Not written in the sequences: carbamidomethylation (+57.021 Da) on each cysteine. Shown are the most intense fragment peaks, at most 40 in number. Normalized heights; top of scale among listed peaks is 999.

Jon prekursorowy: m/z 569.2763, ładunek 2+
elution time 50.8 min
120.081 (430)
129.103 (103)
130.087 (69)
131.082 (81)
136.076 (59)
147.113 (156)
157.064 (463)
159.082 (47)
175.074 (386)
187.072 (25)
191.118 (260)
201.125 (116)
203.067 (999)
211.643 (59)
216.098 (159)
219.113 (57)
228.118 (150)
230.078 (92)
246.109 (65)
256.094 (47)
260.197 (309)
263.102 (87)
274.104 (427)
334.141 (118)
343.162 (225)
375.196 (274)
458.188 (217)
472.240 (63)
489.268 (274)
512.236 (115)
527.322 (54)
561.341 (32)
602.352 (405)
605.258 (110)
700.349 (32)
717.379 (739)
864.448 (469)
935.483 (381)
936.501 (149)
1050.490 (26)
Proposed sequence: SDAFDINDLK
Reliability: confident
Formula: C49H76N12O19
Precursor error: +2.7 ppm
Share of listed intensity explained: 77%
Protein: Ribosome-recycling factor (frr, Q57CY0)
Protein positions: 2-11
Species: Brucella abortus
Precursor neutral mass: 1136.538 Da
Marked peaks:
imm(F): 120.081
y1-H2O: 129.103
y1-NH3: 130.087
y1: 147.113
a2: 175.074
int(DA): 187.072
int(AF-CO): 191.118
b2: 203.067
int(AF): 219.113
int(ND): 230.078
a3: 246.109
b3-H2O: 256.094
y2: 260.197
int(FD): 263.102
b3: 274.104
int(DAF): 334.141
int(DIN): 343.162
int(DIND): 458.188
y4-NH3: 472.240
y4: 489.268
y5: 602.352
y6-NH3: 700.349
y6: 717.379
y7: 864.448
y8: 935.483

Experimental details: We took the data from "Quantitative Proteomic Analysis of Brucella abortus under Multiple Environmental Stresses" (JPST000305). Taxonomy: Brucella abortus. Recorded for this sample: strain: 104-M; material: cells. Proteins were subjected to digestion with trypsin. The experiment used Q Exactive as its mass spectrometer.